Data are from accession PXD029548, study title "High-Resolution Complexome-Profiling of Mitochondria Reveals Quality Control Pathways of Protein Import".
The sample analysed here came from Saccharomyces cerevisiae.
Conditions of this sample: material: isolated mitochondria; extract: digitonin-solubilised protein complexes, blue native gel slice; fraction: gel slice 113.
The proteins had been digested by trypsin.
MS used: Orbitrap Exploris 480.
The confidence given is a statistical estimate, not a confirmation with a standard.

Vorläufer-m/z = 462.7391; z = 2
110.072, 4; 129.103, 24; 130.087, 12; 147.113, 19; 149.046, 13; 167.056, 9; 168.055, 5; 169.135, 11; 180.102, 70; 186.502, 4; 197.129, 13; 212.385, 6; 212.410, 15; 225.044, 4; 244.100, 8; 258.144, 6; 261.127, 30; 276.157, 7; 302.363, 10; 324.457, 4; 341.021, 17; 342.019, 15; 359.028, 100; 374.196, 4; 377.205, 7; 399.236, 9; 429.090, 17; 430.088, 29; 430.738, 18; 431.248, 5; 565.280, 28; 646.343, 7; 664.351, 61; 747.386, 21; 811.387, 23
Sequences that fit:
* LM(+15.99)VTSTEK (near certain, 99%)
Modifications: oxidation on M2 | Molecular formula: C38H69N9O15S | Mass error: +0.3 ppm | Cleavages seen: 6 of 7 | Species: Saccharomyces cerevisiae | Neutral mass: 923.464 Da | Residues the ladder does not order: T4-S5
Fragment matches:
y1 147.113
y2 276.157
y3 377.205
y5 565.280
y6 664.351
y7 811.387
b2 261.127
y1-H2O 129.103
y1-NH3 130.087
y2-H2O 258.144
y6-H2O 646.343
y7-CH4SO 747.386
b2-CH4SO 197.129
precursor-CH4SO²⁺ 430.738